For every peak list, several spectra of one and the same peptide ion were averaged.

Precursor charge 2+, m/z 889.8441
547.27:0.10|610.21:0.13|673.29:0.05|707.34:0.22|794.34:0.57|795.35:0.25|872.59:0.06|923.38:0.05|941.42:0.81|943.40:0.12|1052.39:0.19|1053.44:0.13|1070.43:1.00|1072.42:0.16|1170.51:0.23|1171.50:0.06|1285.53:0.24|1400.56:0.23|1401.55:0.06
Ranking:
- N[Deamidated]YTDDVEFSC[Carbamidomethyl]EDAGR, 90%
Molecular formula: C72H103N19O32S; Monoisotopic mass: 1777.6737 Da; Explained intensity: 75%; Bond coverage: 6 of 14; Protein match: 2-isopropylmalate synthase (leuA, P09151); Position in protein: 131-145; Order not shown by the fragments: N1-D5, E11-R15
Ions assigned:
  547.27 y5
  610.21 b5
  707.34 y6
  794.34 y7
  795.35 y7 iso1
  923.38 y8-H2O
  941.42 y8
  1052.39 y9-H2O
  1070.43 y9
  1072.42 b9

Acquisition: Sampled organism(s): Escherichia coli. The data were collected using HCD fragmentation. Fragments were measured at unit resolution, so match them within 0.5 m/z.